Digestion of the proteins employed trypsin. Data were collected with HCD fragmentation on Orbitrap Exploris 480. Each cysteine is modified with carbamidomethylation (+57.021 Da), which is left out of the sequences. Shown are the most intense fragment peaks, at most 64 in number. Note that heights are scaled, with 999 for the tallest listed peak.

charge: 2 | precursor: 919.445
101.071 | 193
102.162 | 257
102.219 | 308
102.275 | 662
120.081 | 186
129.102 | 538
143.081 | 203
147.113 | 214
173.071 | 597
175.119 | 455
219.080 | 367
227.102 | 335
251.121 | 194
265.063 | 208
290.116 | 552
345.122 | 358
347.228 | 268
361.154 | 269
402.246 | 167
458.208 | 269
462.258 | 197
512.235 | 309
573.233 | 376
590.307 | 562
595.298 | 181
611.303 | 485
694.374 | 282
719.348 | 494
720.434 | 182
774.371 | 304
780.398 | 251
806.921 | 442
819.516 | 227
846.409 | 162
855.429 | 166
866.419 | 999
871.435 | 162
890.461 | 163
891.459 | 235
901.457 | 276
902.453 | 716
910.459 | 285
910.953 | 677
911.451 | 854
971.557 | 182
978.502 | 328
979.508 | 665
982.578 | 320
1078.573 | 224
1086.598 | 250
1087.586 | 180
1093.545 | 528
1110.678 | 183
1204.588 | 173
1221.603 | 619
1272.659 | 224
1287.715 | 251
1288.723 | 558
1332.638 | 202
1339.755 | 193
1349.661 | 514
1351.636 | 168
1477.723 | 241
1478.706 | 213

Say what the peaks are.
175.119 = y1, 402.246 = y3, 590.307 = y5, 719.348 = y6, 866.419 = y7, 979.508 = y8, 1093.545 = y9, 1221.603 = y10, 611.303 = y10^2, 1349.661 = y11, 1477.723 = y12, 219.080 = b2, 290.116 = b3, 361.154 = b4, 1204.588 = y10-NH3, 1332.638 = y11-NH3, 101.071 = Imm-Q, 120.081 = Imm-F

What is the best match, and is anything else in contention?
SMAAQQQNIFEGMNIR
Chance of being right: 90%

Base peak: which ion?
That's y7 at m/z 866.419, in other words the last 7 residues (FEGMNIR), charge 1+.

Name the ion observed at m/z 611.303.
The signal at m/z 611.303 is annotated y10^2: the last 10 residues (QNIFEGMNIR), charge 2+.

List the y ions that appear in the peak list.
y1, y3, y5, y6, y7, y8, y9, y10, y11 and y12.